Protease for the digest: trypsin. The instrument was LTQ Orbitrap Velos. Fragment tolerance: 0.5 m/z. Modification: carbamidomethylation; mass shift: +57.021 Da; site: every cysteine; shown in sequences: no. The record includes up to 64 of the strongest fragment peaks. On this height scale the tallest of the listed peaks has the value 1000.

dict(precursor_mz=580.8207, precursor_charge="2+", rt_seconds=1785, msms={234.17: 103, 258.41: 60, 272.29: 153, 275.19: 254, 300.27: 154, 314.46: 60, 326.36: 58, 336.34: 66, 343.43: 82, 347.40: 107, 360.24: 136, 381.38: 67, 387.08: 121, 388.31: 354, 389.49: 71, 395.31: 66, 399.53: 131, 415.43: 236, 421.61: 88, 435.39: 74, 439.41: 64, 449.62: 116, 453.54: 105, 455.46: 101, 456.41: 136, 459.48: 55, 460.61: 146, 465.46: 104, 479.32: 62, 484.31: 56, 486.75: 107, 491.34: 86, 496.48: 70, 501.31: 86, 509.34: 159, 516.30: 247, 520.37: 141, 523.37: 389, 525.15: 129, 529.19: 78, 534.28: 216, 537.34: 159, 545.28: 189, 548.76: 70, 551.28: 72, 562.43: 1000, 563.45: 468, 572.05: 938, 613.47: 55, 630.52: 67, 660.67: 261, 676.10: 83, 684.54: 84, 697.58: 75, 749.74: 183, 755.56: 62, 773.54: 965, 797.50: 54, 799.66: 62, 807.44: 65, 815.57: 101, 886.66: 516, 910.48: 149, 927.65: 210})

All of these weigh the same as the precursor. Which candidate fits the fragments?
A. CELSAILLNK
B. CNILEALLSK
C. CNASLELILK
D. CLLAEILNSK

Candidate B: CNILEALLSK. The counts of b and y ions that match are 2 for A, 12 for B, 4 for C and 3 for D.

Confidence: confident
Annotation: y7 773.54 | prec-H2O++ 572.05 | y8 886.66 | b3 388.31 | y6 660.67 | b2 275.19 | b8 927.65 | a3 360.24 | y3 347.40 | y2 234.17 | b4 501.31 | b3 iso1 389.49 | b5 630.52 | y7-H2O 755.56 | b4-NH3 484.31 | b5-NH3 613.47 | b7-NH3 797.50